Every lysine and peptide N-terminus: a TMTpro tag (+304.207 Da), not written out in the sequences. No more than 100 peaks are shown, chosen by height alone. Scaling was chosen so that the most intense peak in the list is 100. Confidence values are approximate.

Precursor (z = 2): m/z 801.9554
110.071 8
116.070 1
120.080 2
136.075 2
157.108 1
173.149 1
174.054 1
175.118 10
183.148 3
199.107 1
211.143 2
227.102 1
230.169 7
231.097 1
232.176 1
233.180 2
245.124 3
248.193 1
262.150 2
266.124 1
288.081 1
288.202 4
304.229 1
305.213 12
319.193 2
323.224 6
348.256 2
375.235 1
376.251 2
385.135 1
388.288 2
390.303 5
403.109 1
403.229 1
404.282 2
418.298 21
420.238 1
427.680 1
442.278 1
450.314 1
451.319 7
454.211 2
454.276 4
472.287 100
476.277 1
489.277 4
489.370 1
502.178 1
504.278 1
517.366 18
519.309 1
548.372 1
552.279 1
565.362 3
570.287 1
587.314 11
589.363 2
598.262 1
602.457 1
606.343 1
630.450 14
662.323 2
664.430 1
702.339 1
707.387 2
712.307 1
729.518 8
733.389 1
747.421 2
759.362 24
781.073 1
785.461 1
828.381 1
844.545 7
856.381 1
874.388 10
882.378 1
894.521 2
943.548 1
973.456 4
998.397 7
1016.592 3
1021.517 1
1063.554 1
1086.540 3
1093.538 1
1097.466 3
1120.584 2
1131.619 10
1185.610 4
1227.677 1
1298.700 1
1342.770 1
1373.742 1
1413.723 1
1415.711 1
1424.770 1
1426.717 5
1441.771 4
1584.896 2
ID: LVIVN(+0.98)GDDPLSR
Assignment confidence: 99%
Modified residues: deamidation on N5
Elemental formula: C64[13C]7H120N16[15N]2O23
Monoisotopic mass: 1601.8949 Da
Precursor error: +0.8 ppm
Explained intensity: 69%
Fragment assignments:
157.108 y1-H2O
175.118 y1
183.148 PL-CO internal
211.143 PL internal
245.124 y2-NH3
262.150 y2
288.081 N(+0.98)GD internal
305.213 whole tag
375.235 y3
385.135 GDDP internal
390.303 a1
403.109 N(+0.98)GDD internal
418.298 b1
454.276 y4-H2O
472.287 y4
489.370 a2
517.366 b2
570.287 y5-NH3
587.314 y5
602.457 a3
630.450 b3
702.339 y6
729.518 b4
759.362 y7
844.545 b5
856.381 y8-H2O
874.388 y8
973.456 y9
1016.592 b7
1086.540 y10
1131.619 b8
1185.610 y11

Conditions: The biological source of the sample is Mus musculus. Sample details: strain: C57BL/6J; genotype: wild type; mixed in run: ages 6, 15, 24 and 30 months. Proteins were proteolysed with trypsin. Acquired on Orbitrap Fusion Lumos.